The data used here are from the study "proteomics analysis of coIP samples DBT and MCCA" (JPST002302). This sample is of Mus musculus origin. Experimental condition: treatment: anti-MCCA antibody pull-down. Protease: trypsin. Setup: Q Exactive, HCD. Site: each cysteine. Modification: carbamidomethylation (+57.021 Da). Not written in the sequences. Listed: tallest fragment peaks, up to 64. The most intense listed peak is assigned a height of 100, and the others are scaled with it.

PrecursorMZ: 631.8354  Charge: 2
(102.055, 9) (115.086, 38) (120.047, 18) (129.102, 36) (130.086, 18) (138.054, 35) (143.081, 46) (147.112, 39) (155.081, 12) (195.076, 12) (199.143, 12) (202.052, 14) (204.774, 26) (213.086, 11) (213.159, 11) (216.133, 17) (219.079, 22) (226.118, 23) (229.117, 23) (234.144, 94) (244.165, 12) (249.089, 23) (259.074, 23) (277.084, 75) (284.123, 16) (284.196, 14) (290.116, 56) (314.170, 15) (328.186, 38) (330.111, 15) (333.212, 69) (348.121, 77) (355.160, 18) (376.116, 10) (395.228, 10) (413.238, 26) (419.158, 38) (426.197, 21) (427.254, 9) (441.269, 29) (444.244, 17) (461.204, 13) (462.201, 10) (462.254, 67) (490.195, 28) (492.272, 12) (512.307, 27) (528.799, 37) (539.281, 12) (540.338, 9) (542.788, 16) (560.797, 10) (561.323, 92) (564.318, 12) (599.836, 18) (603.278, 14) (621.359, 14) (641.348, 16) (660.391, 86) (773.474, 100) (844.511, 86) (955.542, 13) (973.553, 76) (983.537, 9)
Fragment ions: y1+ at 147.112, y2+ at 234.144, y3+ at 333.212, y4+ at 462.254, y5+ at 561.323, y6+ at 660.391, y7+ at 773.474, y8+ at 844.511, y9+ at 973.553, y10++ at 560.797, b2+ at 143.081, b3+ at 290.116, b4+ at 419.158, b5+ at 490.195, b6+ at 603.278, y1-H2O+ at 129.102, y1-NH3+ at 130.086, y2-H2O+ at 216.133, y4-H2O+ at 444.244, y9-H2O+ at 955.542, y10-CH4SO++ at 528.799, b3-CH4SO+ at 226.118, b4-CH4SO+ at 355.160, b5-CH4SO+ at 426.197, b6-CH4SO+ at 539.281, a2+ at 115.086, a5+ at 462.201, p-CH4SO++ at 599.836, internal VV at 199.143, internal LV at 213.159, internal AM[+15.9949] at 219.079, internal VE at 229.117, internal M[+15.9949]E-CO at 249.089, internal M[+15.9949]E-H2O at 259.074, internal M[+15.9949]E at 277.084, internal ALV at 284.196, internal EAL at 314.170, internal VVE at 328.186, internal AM[+15.9949]E-H2O at 330.111, internal AM[+15.9949]E at 348.121, internal EALV at 413.238, internal VVEV at 427.254, internal LVVE at 441.269, internal M[+15.9949]EAL at 461.204, immonium E at 102.055
Putative IDs: {"AAM[+15.9949]EALVVEVSK": "99%"}
Mods: oxidation on M3
Error: -2.0 ppm
Share of listed intensity explained: 85%
Backbone bonds with an ion: 10 of 11
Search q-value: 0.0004
Observed mass: 1261.656 Da
Residues whose order the peaks leave open: none